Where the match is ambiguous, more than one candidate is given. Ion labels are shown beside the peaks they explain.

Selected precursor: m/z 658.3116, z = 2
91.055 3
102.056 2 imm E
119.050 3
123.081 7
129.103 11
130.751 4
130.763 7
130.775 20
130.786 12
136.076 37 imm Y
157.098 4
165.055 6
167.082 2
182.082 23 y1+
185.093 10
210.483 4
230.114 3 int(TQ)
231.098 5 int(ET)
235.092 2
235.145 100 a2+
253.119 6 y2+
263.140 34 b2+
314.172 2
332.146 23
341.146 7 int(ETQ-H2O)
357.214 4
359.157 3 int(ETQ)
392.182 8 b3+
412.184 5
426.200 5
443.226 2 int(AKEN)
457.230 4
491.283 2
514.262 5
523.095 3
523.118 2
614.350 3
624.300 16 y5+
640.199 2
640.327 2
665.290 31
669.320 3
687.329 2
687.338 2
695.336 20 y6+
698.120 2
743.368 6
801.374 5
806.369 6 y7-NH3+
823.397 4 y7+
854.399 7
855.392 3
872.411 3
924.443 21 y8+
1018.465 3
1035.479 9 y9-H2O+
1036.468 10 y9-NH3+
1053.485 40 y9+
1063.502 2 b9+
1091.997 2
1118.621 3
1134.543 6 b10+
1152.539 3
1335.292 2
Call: YVETQAKENAY
ID confidence: confident, 99%
Modifications: none
Formula: C58H86N14O21
Theoretical neutral mass: 1314.6092 Da
Share of listed intensity explained: 61%
Backbone bonds with an ion: 7 of 10
Source protein: Eukaryotic translation initiation factor 3 subunit K (EIF3K, Q9UBQ5)
Location: 32-42
Measured neutral mass: 1314.609 Da
Residues the ladder does not order: Y1-V2, K7-N9

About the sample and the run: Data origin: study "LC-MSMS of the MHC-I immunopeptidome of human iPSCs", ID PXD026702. The sample analysed here came from Homo sapiens. Proteolytic digestion was not part of the sample preparation. The mass spectrometer used for acquisition was Q Exactive HF.